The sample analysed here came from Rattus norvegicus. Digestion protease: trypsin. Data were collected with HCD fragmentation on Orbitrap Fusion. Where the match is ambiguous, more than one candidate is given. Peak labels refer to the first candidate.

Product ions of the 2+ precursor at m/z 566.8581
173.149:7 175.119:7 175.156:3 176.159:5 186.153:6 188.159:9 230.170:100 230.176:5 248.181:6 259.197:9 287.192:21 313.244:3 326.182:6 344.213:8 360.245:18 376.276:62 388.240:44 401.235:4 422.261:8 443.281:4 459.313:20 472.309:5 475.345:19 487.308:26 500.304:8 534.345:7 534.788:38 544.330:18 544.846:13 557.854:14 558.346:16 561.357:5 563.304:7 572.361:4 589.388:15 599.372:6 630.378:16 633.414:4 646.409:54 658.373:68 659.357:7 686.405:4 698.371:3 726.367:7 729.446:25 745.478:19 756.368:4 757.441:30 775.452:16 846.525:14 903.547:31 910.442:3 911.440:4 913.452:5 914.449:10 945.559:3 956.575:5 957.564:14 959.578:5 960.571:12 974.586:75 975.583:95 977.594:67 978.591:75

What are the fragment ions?
376.276 is y1, 475.345 is y2, 589.388 is y3, 646.409 is y4, 745.478 is y5, 846.525 is y6, 287.192 is b1, 388.240 is b2, 487.308 is b3, 544.330 is b4, 658.373 is b5, 757.441 is b6, 572.361 is y3-17, 259.197 is a1, 360.245 is a2, 459.313 is a3, 630.378 is a5, 729.446 is a6, 557.854 is precursor-18^2+, 558.346 is precursor-17^2+, 230.170 is cleaved tag

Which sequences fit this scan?
(+229.16)-GTVGNVK(+229.16)
P(correct): 0.99

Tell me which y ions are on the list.
y1, y2, y3, y4, y5 and y6.

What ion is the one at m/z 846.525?
m/z 846.525 is assigned as y6, that is, the last 6 residues (TVGNVK), charge 1+.

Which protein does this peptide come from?
17S U2 SnRNP complex component HTATSF1 (Htatsf1, A6KSQ2), residues 747 to 753.

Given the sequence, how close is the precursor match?
The theoretical m/z is 566.8582, which gives an error of -0.1 ppm.